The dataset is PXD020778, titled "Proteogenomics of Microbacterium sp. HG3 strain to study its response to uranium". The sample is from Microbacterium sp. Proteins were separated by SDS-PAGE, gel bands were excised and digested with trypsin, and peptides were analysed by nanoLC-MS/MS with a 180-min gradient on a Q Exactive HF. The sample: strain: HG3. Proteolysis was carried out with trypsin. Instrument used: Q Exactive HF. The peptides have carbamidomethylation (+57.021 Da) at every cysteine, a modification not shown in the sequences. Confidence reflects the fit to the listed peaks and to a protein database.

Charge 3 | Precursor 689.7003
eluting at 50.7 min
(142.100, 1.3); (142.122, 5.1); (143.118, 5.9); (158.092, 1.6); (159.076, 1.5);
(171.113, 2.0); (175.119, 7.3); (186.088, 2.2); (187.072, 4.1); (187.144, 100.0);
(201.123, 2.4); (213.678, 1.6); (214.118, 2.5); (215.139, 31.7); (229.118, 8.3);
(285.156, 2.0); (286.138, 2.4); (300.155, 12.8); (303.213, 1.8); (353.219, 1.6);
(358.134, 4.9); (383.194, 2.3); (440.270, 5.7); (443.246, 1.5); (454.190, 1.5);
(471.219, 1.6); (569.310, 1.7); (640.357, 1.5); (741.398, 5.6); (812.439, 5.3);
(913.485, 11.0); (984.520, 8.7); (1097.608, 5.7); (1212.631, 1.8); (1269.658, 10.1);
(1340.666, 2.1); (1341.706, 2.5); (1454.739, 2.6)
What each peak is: 175.119 (y1); 303.213 (y2); 440.270 (y3); 569.310 (y4); 285.156 (y4^2); 640.357 (y5); 741.398 (y6); 812.439 (y7); 913.485 (y8); 984.520 (y9); 1097.608 (y10); 1212.631 (y11); 1269.658 (y12); 1340.666 (y13); 1454.739 (y14); 215.139 (b2); 443.246 (b4); 158.092 (y1-NH3); 187.144 (a2); 143.118 (int(AV-CO)); 159.076 (int(DA-CO)); 171.113 (int(AV)); 186.088 (int(NA)); 187.072 (int(DA)); 201.123 (int(ID-CO)); 214.118 (int(VN)); 229.118 (int(ID)); 286.138 (int(DAV)); 300.155 (int(IDA)); 358.134 (int(NAGD))
Leading candidate: TIIDAVNAGDLATATAEHKR - near certain, 99%
Modifications: none
Formula: C87H147N27O31
Theoretical neutral mass: 2066.0756 Da
Precursor mass error: +1.7 ppm
Cleavages seen: 16 of 19
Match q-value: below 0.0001
From protein: 4-hydroxy-tetrahydrodipicolinate synthase (dapA, A0ACD4B237)
Precursor neutral mass: 2066.079 Da